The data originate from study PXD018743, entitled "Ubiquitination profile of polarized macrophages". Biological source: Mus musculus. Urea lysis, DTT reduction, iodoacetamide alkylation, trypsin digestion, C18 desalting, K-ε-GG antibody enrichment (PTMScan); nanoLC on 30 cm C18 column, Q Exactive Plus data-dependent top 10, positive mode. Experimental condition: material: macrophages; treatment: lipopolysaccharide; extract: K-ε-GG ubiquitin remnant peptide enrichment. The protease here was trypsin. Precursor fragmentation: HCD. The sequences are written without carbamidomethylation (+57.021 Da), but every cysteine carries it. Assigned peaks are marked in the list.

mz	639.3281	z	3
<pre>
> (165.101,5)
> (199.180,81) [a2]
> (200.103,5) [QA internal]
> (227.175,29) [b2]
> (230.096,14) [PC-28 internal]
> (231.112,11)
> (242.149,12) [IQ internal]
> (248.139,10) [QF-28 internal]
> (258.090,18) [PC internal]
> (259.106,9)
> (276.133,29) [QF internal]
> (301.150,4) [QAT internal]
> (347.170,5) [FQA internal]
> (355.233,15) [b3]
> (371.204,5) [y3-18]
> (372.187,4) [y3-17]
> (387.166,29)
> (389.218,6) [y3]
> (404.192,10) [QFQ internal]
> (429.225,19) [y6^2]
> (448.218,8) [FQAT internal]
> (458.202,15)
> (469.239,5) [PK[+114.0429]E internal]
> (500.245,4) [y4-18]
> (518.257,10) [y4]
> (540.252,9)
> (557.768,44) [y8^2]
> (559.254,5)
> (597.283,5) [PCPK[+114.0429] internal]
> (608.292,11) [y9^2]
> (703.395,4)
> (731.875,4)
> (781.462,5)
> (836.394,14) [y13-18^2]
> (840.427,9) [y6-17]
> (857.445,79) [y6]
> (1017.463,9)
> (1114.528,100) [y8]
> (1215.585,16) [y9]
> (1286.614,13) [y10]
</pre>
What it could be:
1. IIQFQATPCPK[+114.0429]EQNK [0.99]
Modifications: a diglycine remnant of ubiquitin on K11 | Bond coverage: 8 of 14 | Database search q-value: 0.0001 | Taxon: Mus musculus